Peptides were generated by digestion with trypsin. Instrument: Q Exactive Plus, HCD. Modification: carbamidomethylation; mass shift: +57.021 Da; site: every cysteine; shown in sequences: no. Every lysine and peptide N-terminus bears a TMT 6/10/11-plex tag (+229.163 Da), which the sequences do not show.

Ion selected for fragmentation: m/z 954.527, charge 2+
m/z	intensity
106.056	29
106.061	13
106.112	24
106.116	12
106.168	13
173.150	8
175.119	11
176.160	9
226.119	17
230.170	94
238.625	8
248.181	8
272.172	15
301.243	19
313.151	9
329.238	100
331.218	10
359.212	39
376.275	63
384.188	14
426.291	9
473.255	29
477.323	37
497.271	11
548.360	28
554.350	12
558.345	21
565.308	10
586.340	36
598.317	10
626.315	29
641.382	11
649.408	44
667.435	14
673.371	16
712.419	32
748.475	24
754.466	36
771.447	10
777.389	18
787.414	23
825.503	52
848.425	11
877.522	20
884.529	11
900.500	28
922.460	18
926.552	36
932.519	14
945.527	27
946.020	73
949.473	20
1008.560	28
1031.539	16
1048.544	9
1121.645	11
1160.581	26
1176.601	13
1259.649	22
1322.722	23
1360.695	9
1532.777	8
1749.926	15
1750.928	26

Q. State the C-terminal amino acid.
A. Lysine [K].

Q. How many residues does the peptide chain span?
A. The peptide has 13 residues.

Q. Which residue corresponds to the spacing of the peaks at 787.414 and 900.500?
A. Measured gap 113.086 versus residue mass 113.084: a match to leucine or isoleucine (L/I).

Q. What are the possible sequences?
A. ENISNLMEVTATK
Conf.: 0.99

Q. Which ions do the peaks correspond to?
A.
376.275 → y1
477.323 → y2
548.360 → y3
649.408 → y4
748.475 → y5
877.522 → y6
1008.560 → y7
1121.645 → y8
1322.722 → y10
359.212 → b1
473.255 → b2
586.340 → b3
673.371 → b4
787.414 → b5
900.500 → b6
1031.539 → b7
1160.581 → b8
1259.649 → b9
1360.695 → b10
1532.777 → b12
331.218 → a1
558.345 → a3
945.527 → precursor-H2O++
946.020 → precursor-NH3++
230.170 → cleaved tag

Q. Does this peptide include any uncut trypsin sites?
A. No missed cleavages.

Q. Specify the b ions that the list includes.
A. b1, b2, b3, b4, b5, b6, b7, b8, b9, b10 and b12.